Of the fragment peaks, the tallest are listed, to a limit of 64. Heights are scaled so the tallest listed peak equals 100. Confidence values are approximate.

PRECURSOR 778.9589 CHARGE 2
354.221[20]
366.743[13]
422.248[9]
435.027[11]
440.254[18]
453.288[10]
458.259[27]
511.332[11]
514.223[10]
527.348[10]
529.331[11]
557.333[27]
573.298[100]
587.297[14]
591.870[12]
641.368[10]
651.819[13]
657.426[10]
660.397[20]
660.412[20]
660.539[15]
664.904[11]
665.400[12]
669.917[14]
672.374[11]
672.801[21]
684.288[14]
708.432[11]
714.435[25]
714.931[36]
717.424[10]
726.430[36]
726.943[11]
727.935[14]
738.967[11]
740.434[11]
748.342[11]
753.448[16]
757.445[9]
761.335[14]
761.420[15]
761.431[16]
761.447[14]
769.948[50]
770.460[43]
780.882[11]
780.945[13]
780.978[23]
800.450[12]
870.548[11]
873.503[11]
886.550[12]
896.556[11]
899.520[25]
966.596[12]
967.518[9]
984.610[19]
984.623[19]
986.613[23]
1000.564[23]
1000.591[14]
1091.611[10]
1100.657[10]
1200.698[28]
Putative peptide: EVKTVTVKVPQKNS
Match confidence: 99%
Calculated mass: 1555.8934 Da
Error: +6.3 ppm
Intensity explained: 46%
Bonds covered: 10 of 13
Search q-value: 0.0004
From protein: Aldehyde dehydrogenase, mitochondrial (Aldh2, P47738)
Protein positions: 506-519
Organism: Mus musculus
Observed mass: 1555.903 Da
Stretches of unproven order: P10-N13
Fragment assignments:
* 573.298 = y5
* 769.948 = precursor-H2O^2
* 726.430 = b13^2
* 714.931 = y13^2 13C
* 1200.698 = y11
* 458.259 = b4
* 557.333 = b5
* 714.435 = y13^2
* 899.520 = y8
* 660.412 = b12-H2O^2
* 984.610 = b9
* 440.254 = b4-H2O
* 1000.591 = y9
* 800.450 = y7
* 966.596 = b9-H2O
* 665.400 = y12^2 13C
* 529.331 = a5
* 672.374 = y6
* 664.904 = y12^2
* 717.424 = b13-H2O^2
* 757.445 = b7

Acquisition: This one is from Mus musculus. The sample: material: liver; extract: endogenous peptide extract. There was no protease digestion in this experiment. Mass spectrometer used: timsTOF HT.